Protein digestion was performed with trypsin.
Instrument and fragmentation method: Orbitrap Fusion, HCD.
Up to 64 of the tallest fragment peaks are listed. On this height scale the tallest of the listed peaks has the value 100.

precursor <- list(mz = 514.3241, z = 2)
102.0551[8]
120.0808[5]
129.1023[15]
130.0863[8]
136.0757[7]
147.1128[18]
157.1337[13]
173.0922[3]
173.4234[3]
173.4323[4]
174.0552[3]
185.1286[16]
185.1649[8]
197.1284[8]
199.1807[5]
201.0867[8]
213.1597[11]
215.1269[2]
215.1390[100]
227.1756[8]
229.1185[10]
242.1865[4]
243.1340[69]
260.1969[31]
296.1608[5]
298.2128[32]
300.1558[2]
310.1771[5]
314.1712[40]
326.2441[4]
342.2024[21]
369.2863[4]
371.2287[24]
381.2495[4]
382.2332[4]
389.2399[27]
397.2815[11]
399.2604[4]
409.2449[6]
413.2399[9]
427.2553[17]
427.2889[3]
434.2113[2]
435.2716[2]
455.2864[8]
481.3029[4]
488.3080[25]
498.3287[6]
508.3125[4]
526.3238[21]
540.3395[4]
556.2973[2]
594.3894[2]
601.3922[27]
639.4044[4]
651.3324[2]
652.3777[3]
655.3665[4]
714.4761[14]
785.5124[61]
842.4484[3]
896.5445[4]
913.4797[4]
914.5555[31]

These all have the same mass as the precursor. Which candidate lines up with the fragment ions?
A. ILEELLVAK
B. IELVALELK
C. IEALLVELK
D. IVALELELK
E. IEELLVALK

Answer: C
b and y ions that find a matching peak: 3 for A, 9 for B, 13 for C, 8 for D and 5 for E.

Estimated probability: 0.99
Assignments: 102.0551 immonium E, 129.1023 y1-H2O, 130.0863 y1-NH3, 147.1128 y1, 157.1337 internal AL-CO, 173.0922 internal EA-CO, 185.1286 internal AL, 185.1649 internal LV-CO, 199.1807 internal LL-CO, 201.0867 internal EA, 213.1597 internal LV, 215.1390 a2, 227.1756 internal LL, 229.1185 internal VE, 242.1865 y2-H2O, 243.1340 b2, 260.1969 y2, 296.1608 b3-H2O, 298.2128 internal ALL, 314.1712 b3, 326.2441 internal LLV, 342.2024 internal LVE, 371.2287 y3-H2O, 389.2399 y3, 397.2815 internal ALLV, 399.2604 a4, 409.2449 b4-H2O, 427.2553 b4, 455.2864 internal LLVE, 488.3080 y4, 540.3395 b5, 601.3922 y5, 639.4044 b6, 714.4761 y6, 785.5124 y7, 896.5445 y8-H2O, 914.5555 y8